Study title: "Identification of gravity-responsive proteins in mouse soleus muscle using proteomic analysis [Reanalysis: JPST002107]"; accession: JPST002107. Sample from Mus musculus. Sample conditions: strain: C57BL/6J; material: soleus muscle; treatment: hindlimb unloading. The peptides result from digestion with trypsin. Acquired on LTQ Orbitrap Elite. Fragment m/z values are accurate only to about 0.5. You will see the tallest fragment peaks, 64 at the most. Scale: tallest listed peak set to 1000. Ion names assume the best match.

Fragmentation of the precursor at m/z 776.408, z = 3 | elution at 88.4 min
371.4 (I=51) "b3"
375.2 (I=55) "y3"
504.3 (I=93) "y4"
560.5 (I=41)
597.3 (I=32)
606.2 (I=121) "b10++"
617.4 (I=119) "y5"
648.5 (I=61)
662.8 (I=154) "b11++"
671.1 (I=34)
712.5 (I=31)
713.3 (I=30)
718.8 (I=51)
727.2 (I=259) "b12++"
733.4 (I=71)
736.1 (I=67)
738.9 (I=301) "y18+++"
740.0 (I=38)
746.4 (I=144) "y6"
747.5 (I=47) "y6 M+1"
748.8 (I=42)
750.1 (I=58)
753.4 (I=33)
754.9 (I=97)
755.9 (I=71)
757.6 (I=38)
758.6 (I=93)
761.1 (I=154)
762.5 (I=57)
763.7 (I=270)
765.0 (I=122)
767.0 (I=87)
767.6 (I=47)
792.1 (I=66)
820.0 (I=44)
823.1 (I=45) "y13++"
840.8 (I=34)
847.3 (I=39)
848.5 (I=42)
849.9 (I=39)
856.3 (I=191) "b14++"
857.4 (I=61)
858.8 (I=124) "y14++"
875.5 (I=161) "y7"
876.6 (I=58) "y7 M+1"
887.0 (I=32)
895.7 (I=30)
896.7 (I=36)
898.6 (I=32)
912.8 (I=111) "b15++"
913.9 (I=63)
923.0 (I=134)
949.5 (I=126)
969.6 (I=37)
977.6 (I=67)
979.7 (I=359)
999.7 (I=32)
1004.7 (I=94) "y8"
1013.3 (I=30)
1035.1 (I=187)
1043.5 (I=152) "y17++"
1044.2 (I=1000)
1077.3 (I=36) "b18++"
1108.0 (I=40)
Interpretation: IKELQARIEELEEEIEAER
How sure: toss-up
Other possibilities: LKELQARIEELEEELEAER, toss-up
Leucine and isoleucine cannot be told apart here.